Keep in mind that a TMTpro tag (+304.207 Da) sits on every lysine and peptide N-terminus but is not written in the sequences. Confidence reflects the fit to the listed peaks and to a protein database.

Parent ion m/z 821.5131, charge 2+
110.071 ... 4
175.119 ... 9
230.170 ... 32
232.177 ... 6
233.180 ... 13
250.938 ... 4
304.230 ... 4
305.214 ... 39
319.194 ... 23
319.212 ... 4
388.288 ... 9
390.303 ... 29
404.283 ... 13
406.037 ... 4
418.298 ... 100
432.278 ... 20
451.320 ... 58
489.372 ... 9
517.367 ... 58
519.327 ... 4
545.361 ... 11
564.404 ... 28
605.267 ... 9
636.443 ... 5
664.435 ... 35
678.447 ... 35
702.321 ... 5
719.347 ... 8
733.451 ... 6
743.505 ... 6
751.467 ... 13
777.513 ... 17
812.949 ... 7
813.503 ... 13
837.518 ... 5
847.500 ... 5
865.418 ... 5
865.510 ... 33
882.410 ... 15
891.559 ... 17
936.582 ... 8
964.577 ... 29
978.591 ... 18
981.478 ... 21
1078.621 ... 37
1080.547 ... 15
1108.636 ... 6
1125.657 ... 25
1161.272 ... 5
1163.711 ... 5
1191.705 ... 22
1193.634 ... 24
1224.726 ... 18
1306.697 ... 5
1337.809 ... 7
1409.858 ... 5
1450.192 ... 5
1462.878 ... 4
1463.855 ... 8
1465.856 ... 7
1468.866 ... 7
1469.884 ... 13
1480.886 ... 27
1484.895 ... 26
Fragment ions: intact tag at 305.214, a1 at 390.303, b1 at 418.298, y1 at 451.320, a2 at 489.372, b2 at 517.367, y2 at 564.404, a3 at 636.443, b3 at 664.435, y3 at 678.447, b4-H2O at 733.451, b4 at 751.467, y4 at 777.513, a5 at 837.518, b5-H2O at 847.500, b5 at 865.510, y5 at 891.559, a6 at 936.582, b6 at 964.577, y6 at 978.591, b7 at 1078.621, y7-NH3 at 1108.636, y7 at 1125.657, a8 at 1163.711, b8 at 1191.705, y8 at 1224.726
Possible sequences: {"LVFSNVNLK": "99%"}
Formula: C64[13C]14H130N14[15N]4O19 | Theoretical neutral mass: 1641.0111 Da | Precursor error: +0.3 ppm | Bonds covered: 8 of 8 | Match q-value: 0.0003

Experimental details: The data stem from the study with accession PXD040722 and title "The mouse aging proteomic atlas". Source organism: Mus musculus. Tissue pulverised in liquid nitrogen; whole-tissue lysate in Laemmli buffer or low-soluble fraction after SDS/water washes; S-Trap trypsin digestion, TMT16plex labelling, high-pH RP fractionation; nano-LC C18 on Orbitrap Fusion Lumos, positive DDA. For digestion, trypsin was used. Measurements were performed with Orbitrap Fusion Lumos as the instrument.